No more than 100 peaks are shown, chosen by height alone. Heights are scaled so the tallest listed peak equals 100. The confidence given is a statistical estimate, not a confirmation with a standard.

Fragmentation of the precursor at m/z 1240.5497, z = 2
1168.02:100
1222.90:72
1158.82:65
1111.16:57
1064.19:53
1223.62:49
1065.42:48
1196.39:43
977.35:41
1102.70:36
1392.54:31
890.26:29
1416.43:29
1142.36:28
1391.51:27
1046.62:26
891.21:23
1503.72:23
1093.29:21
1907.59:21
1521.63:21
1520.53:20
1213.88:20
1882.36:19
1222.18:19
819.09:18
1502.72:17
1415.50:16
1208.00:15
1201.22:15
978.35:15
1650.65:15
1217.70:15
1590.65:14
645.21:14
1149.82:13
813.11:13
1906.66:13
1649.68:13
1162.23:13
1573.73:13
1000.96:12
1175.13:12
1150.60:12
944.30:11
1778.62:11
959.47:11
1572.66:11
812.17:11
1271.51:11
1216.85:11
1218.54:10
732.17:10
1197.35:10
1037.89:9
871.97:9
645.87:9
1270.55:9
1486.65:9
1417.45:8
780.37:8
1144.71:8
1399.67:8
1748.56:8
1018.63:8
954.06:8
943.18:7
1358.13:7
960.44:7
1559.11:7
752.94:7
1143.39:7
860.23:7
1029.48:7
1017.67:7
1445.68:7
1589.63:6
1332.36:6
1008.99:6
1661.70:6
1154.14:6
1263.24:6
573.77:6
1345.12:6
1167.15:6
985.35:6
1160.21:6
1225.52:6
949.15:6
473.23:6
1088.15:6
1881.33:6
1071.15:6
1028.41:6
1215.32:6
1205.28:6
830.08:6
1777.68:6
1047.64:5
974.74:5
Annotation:
| m/z | ion |
|---|---|
| 1416.43 | y13 |
| 1590.65 | y15 +SS |
| 1661.70 | y16 +A |
| 1748.56 | y17 +S |
| 473.23 | b3 +[TMT6plex]-EGG |
| 645.21 | b5 +GD |
| 732.17 | b6 +S |
| 890.26 | b8 +SA |
| 977.35 | b9 +S |
| 1064.19 | b10 +S |
| 1391.51 | b13 +PTE |
| 1520.53 | b14 +E |
| 1649.68 | b15 +E |
| 1777.68 | b16 +Q |
| 1906.66 | b17 +E |
| 978.35 | b9 isotope |
| 1417.45 | y13 isotope |
| 1521.63 | b14 isotope |
| 1650.65 | b15 isotope |
Candidate peptides:
#1 [TMT6plex]-EGGGDSSASSPTEEEQEQGEIGA | 0.90
Error: +7.1 ppm; Explained intensity: 22%; Cleavages seen: 12 of 22; Protein match: MARCKS-related protein (MARCKSL1, P49006); Location: 111-133; Species: Homo sapiens; Peptide ends: one end was not made by the enzyme

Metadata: The biological source of the sample is Homo sapiens. Recorded for this sample: strain: HEK293T; material: cells; extract: phosphopeptide enrichment (Fe-NTA); fraction: 1. Protease used: trypsin. The mass spectrometer used was Orbitrap Fusion Lumos, with CID as the fragmentation method. The fragment scans are low resolution (about ±0.5 m/z).